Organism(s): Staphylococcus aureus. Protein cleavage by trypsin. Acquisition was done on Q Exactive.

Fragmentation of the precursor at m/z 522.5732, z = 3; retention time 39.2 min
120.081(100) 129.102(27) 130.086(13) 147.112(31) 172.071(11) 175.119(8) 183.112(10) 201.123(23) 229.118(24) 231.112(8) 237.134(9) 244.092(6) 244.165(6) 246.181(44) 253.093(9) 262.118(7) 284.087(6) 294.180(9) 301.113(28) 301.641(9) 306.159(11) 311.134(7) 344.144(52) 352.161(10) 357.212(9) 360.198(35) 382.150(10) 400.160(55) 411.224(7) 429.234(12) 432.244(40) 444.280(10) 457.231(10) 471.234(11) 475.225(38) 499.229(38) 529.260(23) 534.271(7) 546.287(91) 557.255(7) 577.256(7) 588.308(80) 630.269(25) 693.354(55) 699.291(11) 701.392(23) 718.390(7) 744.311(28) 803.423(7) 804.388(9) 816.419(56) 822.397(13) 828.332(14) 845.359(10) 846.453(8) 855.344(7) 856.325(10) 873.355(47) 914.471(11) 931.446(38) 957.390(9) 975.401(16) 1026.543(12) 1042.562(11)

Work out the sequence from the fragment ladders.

At charge 3+, a precursor m/z of 522.5732 gives a neutral mass of 1564.698 Da.

y ladder, read from the C-terminal end, beginning with water plus a proton (19.018):
y1 147.112: +128.094 = K
y2 246.181: +99.069 = V
y(n) 432.244: +186.063 = a gap (could be W, or A + D, or E + G, in either order)
y(n) 546.287: +114.043 = N
y(n) 693.354: +147.067 = F
y(n) 822.397: +129.043 = E
End of the y ladder to MH+: 743.31 = a gap, left open

b ions: N-terminus first, starting mass one proton (1.007):
b(n) 400.160: +399.153 = a gap, left open
b(n) 499.229: +99.069 = V
b(n) 630.269: +131.040 = M
b(n) 744.311: +114.042 = N
b(n) 873.355: +129.044 = E

Sequence with mass gaps: [gap 399.153]VMNEFN[gap 186.063]VK.

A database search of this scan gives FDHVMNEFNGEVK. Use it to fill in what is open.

FDH weighs 399.154, for the gap of 399.153.
GE weighs 186.064, for the gap of 186.063.
Peptide mass: 1564.698 Da (calculated).

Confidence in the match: 0.99
Peak assignments: imm F at 120.081; y1-H2O at 129.102; y1-NH3 at 130.086; y1 at 147.112; internal NG at 172.071; internal HV at 237.134; internal NE at 244.092; y2 at 246.181; internal DH at 253.093; internal FN at 262.118; internal NGE at 301.113; internal DHV at 352.161; y3-H2O at 357.212; b3-H2O at 382.150; b3 at 400.160; y4 at 432.244; a4 at 471.234; b4 at 499.229; y5-NH3 at 529.260; y5 at 546.287; b5 at 630.269; y6 at 693.354; b6 at 744.311; y7-H2O at 804.388; y7 at 822.397; a7 at 845.359; b7-H2O at 855.344; b7-NH3 at 856.325; b7 at 873.355
Probable second peptide in the scan: LDDILDQGR (2+, m/z 522.77): y1 at 175.119; b2 at 229.118; b3 at 344.144; y3 at 360.198; b4 at 457.231; y4 at 475.225; y5 at 588.308; y6 at 701.392; y7 at 816.419; y8 at 931.446